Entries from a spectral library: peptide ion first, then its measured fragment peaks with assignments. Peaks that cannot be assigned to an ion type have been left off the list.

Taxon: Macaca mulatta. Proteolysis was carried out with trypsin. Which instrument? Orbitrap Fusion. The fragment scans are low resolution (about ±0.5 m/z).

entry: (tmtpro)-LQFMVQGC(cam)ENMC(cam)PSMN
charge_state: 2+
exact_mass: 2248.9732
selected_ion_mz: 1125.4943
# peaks
448.17 / 32 [y4]
608.22 / 39 [y5]
609.20 / 11 [y5 isotope]
693.37 / 11 [b3]
824.48 / 22 [b4]
853.31 / 11 [y7]
923.62 / 42 [b5]
924.53 / 24 [b5 isotope]
1051.59 / 39 [b6]
1199.41 / 33 [y10]
1200.45 / 14 [y10 isotope]
1268.72 / 12 [b8]
1269.65 / 11 [b8 isotope]
1327.49 / 34 [y11]
1328.56 / 21 [y11 isotope]
1397.71 / 13 [b9]
1426.57 / 11 [y12]
1427.56 / 10 [y12 isotope]
1511.82 / 12 [b10]
1642.85 / 58 [b11]
1643.79 / 50 [b11 isotope]
1802.92 / 84 [b12]
1803.90 / 100 [b12 isotope]
ID confidence: 0.99

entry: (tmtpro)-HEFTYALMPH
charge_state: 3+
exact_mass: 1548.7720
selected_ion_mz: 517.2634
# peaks
253.12 / 24 [y2]
286.13 / 22 [b2++]
359.77 / 51 [b3++]
384.23 / 18 [y3]
410.25 / 57 [b4++]
442.34 / 37 [b1]
443.21 / 8 [b1 isotope]
482.79 / 55 [b5-H2O++]
490.32 / 9 [y8++]
491.74 / 37 [b5++]
497.26 / 54 [y4]
498.28 / 13 [y4 isotope]
511.31 / 92 [prec-H2O+++]
527.31 / 92 [b6++]
568.34 / 80 [y5]
569.29 / 25 [y5 isotope]
571.35 / 38 [b2]
572.26 / 10 [b2 isotope]
574.87 / 11 [b7-H2O++]
583.84 / 100 [b7++]
640.32 / 6 [b8-H2O++]
649.34 / 29 [b8++]
718.44 / 11 [b3]
731.45 / 82 [y6]
732.39 / 28 [y6 isotope]
819.52 / 7 [b4]
832.49 / 56 [y7]
833.44 / 20 [y7 isotope]
979.55 / 10 [y8]
ID confidence: 0.99

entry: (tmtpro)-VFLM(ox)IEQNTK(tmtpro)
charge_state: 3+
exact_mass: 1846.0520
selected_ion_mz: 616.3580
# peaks
397.77 / 8 [y4++]
451.33 / 79 [y1]
452.33 / 13 [y1 isotope]
462.23 / 7 [y5++]
509.86 / 8 [y6-H2O++]
527.36 / 61 [b6++]
534.39 / 17 [y2-H2O or b2-NH3]
552.41 / 38 [y2]
553.41 / 7 [y2 isotope]
591.37 / 18 [b7++]
610.40 / 28 [prec-H2O+++]
648.43 / 65 [b8++]
664.45 / 23 [b3]
665.47 / 6 [b3 isotope]
666.47 / 32 [y3]
689.91 / 7 [b9-H2O++]
698.92 / 100 [b9++]
794.53 / 15 [y4]
811.54 / 48 [b4]
812.52 / 18 [b4 isotope]
924.58 / 27 [b5]
925.58 / 12 [b5 isotope]
1053.71 / 31 [b6]
1054.70 / 16 [b6 isotope]
ID confidence: 0.99